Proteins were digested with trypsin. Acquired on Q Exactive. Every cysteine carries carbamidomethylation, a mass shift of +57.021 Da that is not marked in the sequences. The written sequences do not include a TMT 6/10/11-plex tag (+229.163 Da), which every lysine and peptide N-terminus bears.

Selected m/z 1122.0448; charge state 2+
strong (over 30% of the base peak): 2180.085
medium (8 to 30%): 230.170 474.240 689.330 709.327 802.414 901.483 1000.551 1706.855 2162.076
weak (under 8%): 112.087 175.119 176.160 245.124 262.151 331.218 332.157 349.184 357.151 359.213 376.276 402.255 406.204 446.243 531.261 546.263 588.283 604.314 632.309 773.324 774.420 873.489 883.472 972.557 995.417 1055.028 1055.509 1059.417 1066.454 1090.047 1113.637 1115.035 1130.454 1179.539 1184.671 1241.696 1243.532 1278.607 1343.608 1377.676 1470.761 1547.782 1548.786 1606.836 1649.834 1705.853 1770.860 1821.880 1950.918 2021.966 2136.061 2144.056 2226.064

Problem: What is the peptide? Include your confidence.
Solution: EDGTGLVVLAGNDYGM[Oxidation]GSSR - high

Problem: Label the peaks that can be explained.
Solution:
ion	m/z
immonium R-NH3	112.09
y1	175.12
tag ion	230.17
y2-NH3	245.12
y2	262.15
a1	331.22
y3-NH3	332.16
y3	349.18
b1	359.21
y4	406.20
a2	446.24
b2	474.24
b3	531.26
y6-CH4SO	546.26
a4	604.31
b4	632.31
b5	689.33
y7-CH4SO	709.33
y7	773.32
a6	774.42
b6	802.41
a7	873.49
b7-H2O	883.47
b7	901.48
a8	972.56
y10-CH4SO	995.42
b8	1000.55
y10	1059.42
y11-CH4SO	1066.45
p-CH4SO++	1090.05
b9	1113.64
y11	1130.45
y12-CH4SO	1179.54
b10	1184.67
b11	1241.70
y12	1243.53
y13-CH4SO	1278.61
y14-CH4SO	1377.68
b13	1470.76
y16-CH4SO	1547.78
y18-CH4SO	1705.85